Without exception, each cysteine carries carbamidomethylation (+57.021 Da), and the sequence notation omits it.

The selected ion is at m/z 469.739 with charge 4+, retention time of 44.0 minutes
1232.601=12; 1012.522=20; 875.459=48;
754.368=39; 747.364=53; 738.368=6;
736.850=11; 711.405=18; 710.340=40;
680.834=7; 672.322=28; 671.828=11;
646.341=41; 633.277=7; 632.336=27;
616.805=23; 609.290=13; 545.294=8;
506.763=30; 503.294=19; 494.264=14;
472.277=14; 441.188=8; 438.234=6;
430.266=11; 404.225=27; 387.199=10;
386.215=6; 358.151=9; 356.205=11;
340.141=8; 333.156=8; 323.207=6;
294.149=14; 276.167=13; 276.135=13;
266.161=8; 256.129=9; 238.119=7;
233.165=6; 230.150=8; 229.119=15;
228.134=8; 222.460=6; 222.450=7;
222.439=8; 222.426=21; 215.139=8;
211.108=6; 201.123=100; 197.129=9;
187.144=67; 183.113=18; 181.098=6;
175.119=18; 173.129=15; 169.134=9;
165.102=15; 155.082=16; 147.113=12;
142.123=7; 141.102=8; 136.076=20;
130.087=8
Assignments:
| m/z | ion |
|---|---|
| 175.119 | y1 +R |
| 276.167 | y2 +T |
| 404.225 | y3 +Q |
| 503.294 | y4 +V |
| 632.336 | y5 +E |
| 747.364 | y6 +D |
| 875.459 | y7 +K |
| 438.234 | y7^2 |
| 1012.522 | y8 +H |
| 506.763 | y8^2 |
| 1232.601 | y10 +GY |
| 616.805 | y10^2 |
| 680.834 | y11^2 +Q |
| 754.368 | y12^2 +F |
| 155.082 | b2 +GP |
| 256.129 | b3 +T |
| 386.215 | y3-H2O |
| 387.199 | y3-NH3 |
| 671.828 | y11-H2O^2 |
| 672.322 | y11-NH3^2 |
| 238.119 | b3-H2O |
| 228.134 | a3 |
| 187.144 | internal TI-CO |
| 197.129 | internal TI-H2O |
| 201.123 | internal EV-CO |
| 211.108 | internal EV-H2O |
| 215.139 | internal TI |
| 229.119 | internal EV |
| 266.161 | internal HK |
| 276.135 | internal FQ |
| 333.156 | internal FQG |
| 358.151 | internal GYH |
| 136.076 | imm Y |
Best hit: GPTIFQGYHKDEVQTR (0.99)
Elemental formula: C83H126N24O26; Monoisotopic mass: 1874.9275 Da; Matched intensity: 65%; Backbone bonds with an ion: 13 of 15; From protein: Long-chain-fatty-acid--CoA ligase (KK1_007740, A0A151U6Y4); Order taken from the database: G1-P2, G7-Y8

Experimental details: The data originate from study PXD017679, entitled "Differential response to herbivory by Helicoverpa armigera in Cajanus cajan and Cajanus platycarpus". Material from Cajanus cajan was analysed. Sample details: material: leaf. enzyme=trypsin. Data acquired on Q Exactive HF.